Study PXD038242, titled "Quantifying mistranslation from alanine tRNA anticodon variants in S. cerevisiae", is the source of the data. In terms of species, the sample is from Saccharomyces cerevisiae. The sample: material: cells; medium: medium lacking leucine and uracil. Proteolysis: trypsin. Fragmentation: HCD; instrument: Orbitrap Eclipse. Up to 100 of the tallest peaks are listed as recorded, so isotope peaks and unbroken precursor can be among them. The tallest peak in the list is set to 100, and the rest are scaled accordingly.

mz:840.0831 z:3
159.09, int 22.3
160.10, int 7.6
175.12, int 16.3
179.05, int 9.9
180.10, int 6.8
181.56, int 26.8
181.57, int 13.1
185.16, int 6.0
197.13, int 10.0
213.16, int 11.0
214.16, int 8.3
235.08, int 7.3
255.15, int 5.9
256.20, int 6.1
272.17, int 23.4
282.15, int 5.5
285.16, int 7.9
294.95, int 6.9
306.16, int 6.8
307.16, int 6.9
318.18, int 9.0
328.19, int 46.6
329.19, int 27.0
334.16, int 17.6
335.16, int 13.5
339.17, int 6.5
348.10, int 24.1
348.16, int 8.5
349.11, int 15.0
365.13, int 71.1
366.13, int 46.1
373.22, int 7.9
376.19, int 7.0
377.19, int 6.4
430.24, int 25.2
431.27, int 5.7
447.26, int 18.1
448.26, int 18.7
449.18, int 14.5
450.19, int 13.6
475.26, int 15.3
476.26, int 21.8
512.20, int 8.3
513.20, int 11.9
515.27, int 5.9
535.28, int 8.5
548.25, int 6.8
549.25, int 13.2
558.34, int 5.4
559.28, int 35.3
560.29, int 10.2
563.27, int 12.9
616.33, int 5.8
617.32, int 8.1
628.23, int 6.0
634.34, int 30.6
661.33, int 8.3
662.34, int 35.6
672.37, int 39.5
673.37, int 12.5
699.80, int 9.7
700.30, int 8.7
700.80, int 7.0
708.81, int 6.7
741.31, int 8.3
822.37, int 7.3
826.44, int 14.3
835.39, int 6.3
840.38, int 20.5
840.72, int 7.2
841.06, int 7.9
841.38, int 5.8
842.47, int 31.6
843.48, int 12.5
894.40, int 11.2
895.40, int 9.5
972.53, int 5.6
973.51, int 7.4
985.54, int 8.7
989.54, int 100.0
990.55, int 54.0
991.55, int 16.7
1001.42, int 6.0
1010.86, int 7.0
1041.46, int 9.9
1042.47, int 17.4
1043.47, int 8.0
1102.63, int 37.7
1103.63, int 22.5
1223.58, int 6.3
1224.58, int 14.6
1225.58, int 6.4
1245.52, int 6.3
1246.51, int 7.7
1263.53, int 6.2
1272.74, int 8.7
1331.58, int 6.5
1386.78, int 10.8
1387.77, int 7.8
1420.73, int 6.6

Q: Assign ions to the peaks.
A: 175.12 = y1+ | 214.16 = a2+ | 255.15 = y2-NH3+ | 272.17 = y2+ | 339.17 = b3-NH3+ | 373.22 = y3+ | 430.24 = y4+ | 431.27 = internal K(ac)IF | 559.28 = y5+ | 560.29 = y5+ iso1 | 672.37 = y6+ | 673.37 = y6+ iso1 | 699.80 = b12-H2O++ | 700.30 = b12-H2O++ iso1 | 700.80 = b12-H2O++ iso2 | 708.81 = b12++ | 842.47 = y7+ | 843.48 = y7+ iso1 | 989.54 = y8+ | 990.55 = y8+ iso1 | 991.55 = y8+ iso2 | 1102.63 = y9+ | 1103.63 = y9+ iso1 | 1246.51 = b11+ | 1272.74 = y10+ | 1386.78 = y11+ | 1387.77 = y11+ iso1

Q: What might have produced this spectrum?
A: QINENDAEAM(ox)NK(ac)IFK(ac)IEGTPR
P(correct): 90%

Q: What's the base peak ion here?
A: mz=989.54; ion=y8+; description=the last 8 residues (FKIEGTPR), charge 1+

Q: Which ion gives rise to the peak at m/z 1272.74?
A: m/z 1272.74 is due to y10+, that is, the last 10 residues (KIFKIEGTPR), charge 1+.

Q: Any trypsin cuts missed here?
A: Count: 0.

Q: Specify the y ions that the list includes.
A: y1, y2, y3, y4, y5, y6, y7, y8, y9, y10 and y11.